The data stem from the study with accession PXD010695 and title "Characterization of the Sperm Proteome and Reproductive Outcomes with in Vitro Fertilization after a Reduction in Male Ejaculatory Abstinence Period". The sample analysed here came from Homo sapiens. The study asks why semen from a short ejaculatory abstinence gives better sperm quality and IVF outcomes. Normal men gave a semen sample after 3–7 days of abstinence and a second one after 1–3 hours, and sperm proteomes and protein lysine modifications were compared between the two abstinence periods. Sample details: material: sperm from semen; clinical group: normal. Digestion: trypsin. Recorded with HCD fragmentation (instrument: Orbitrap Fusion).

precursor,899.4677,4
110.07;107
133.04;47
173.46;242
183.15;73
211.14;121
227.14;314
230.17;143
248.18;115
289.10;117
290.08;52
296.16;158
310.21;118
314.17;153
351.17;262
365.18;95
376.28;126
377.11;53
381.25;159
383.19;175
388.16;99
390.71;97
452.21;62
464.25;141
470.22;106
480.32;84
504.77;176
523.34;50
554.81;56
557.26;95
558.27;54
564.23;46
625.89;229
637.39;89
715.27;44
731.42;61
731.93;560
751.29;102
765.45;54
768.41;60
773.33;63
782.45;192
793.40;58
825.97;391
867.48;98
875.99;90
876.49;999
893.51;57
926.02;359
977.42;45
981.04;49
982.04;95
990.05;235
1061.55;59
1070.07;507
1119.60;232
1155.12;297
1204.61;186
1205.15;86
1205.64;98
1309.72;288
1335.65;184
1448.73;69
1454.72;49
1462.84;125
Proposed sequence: [Acetyl]-AISSSSC[Carbamidomethyl]ELPLVAVC[Carbamidomethyl]QVTSTPDK[TMT6plex]QQNFK[TMT6plex]
Est. probability: 99%
Other candidates: nothing close
PTMs: acetylation on the N-terminus, carbamidomethylation on C7, carbamidomethylation on C15, a TMT 6/10/11-plex tag on K23 and a TMT 6/10/11-plex tag on K28 | Elemental formula: C149[13C]8H258N38[15N]2O51S2 | Bonds covered: 18 of 27 | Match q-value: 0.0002 | Taxon: Homo sapiens | Residues whose order the peaks leave open: A1-I2, S4-L9, P10-V12, P21-D22
Ions assigned:
| m/z | ion |
|---|---|
| 876.49 | y11++ |
| 731.93 | y8++ |
| 1070.07 | y14++ |
| 825.97 | y10++ |
| 926.02 | y12++ |
| 227.14 | b2 |
| 1155.12 | y16++ |
| 1309.72 | y19++ |
| 990.05 | y13++ |
| 1119.60 | y15++ |
| 625.89 | y6++ |
| 782.45 | y9++ |
| 383.19 | b4-H2O |
| 381.25 | int. PLVA |
| 296.16 | b3-H2O |
| 314.17 | b3 |
| 230.17 | intact tag |
| 376.28 | y1 |
| 1462.84 | y8 |
| 211.14 | int. LP |
| 310.21 | int. PLV |
| 289.10 | int. C[Carbamidomethyl]Q |
| 470.22 | b5-H2O |
| 388.16 | int. VC[Carbamidomethyl]Q |
| 867.48 | y11-H2O++ |
| 557.26 | b6-H2O |
| 637.39 | y3 |
| 480.32 | int. PLVAV |
| 183.15 | int. LP-CO |
| 1061.55 | y14-NH3++ |
| 893.51 | y5 |
| 765.45 | y4 |
| 377.11 | int. SC[Carbamidomethyl]E |
| 290.08 | int. C[Carbamidomethyl]E |
| 523.34 | y2 |
| 981.04 | y13-H2O++ |
| 133.04 | immonium C(cam) |
| 977.42 | b9 |